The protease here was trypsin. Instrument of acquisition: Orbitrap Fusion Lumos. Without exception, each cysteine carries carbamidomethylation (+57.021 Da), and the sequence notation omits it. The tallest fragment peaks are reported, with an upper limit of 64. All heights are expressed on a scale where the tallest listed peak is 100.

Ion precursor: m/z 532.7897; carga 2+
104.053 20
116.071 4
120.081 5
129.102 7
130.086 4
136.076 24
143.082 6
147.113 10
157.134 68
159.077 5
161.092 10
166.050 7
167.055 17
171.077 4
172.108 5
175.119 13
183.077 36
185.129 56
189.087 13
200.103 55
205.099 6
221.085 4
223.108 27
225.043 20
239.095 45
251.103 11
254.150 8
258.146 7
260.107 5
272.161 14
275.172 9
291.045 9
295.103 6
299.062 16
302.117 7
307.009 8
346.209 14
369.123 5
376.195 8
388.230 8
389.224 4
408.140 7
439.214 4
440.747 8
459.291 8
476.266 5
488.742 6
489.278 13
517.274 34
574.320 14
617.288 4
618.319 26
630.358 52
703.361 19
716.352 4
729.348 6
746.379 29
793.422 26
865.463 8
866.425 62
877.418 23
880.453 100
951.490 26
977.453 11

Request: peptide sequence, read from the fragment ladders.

Precursor: m/z 532.7897; charge: 2+; neutral mass: 1063.565 Da.

y series (read from the C-terminus; start 19.018, water plus a proton):
y1 175.119: +156.101 = R
y3 388.230: +213.111 = a gap (could be G + R, or N + V, in either order)
y4 517.274: +129.044 = E
y5 630.358: +113.084 = L/I
y6 793.422: +163.064 = Y
y7 880.453: +87.031 = S
y8 951.490: +71.037 = A
Delta mass, final y ion to intact peptide (MH+): 113.08 = L/I

b ions, from the N-terminus, starting at a proton (1.007):
b2 185.129: +184.122 = a gap (could be A + L/I, in either order)
b3 272.161: +87.032 = S

Partial sequence: LASYLE{213.111}R. L = Leu or Ile.

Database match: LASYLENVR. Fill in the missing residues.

Gap 213.111 -> NV (213.111)
Peptide mass: 1063.566 Da (calculated).

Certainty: 99%
Fragment ions:
immonium Y 136.076
a_2 157.134
y_1 175.119
b_2 185.129
b_3-H2O 254.150
b_3 272.161
y_3 388.230
y_4 517.274
y_5 630.358
y_6 793.422
y_7 880.453
y_8 951.490
Likely interfering peptide: AQYEDIAQK, 2+, precursor 533.26. Ions: y_1 147.113, b_2 200.103, y_2 275.172, y_3 346.209, y_4 459.291, y_5 574.320, y_6 703.361, y_7 866.425